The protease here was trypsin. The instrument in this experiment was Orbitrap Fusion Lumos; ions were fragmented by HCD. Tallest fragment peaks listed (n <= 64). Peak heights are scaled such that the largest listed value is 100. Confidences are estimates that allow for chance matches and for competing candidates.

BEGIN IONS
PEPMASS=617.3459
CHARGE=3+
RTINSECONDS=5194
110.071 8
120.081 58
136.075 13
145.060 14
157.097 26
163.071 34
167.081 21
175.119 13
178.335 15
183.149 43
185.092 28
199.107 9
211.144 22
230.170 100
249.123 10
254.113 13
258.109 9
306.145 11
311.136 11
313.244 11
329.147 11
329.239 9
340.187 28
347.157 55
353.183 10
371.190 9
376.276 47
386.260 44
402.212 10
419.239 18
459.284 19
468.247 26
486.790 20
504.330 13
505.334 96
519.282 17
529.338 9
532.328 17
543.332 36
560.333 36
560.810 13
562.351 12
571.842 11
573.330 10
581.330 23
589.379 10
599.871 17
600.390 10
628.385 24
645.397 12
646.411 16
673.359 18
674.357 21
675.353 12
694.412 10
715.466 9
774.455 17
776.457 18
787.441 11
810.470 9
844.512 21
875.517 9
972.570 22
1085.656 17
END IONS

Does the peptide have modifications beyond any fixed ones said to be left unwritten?
Yes, the peptide has a TMT 6/10/11-plex tag on K2.

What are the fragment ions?
163.071 (y2 +SG), 347.157 (y4 +PS), 505.334 (b2 +FK[+229.1629]), 715.466 (b4 +PI), 844.512 (b5 +E), 972.570 (b6 +Q), 486.790 (b6++), 1085.656 (b7 +L), 543.332 (b7++), 599.871 (b8++ +L), 628.385 (b9++ +G), 145.060 (y2-H2O), 329.147 (y4-H2O), 306.145 (internal GFT), 340.187 (internal PIE), 353.183 (internal IEQ-H2O), 371.190 (internal IEQ), 468.247 (internal PIEQ), 581.330 (internal PIEQL), 694.412 (internal PIEQLL), 120.081 (immonium F), 230.170 (intact tag)

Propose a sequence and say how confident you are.
FK[+229.1629]PIEQLLGFTPSSG
Probability correct: 0.99

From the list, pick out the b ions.
b2, b4, b5, b6, b7, b8 and b9.

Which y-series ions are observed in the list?
y2 and y4.

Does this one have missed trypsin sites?
None were missed.

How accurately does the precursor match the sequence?
Theoretical m/z = 617.3469, thus error = -1.6 ppm.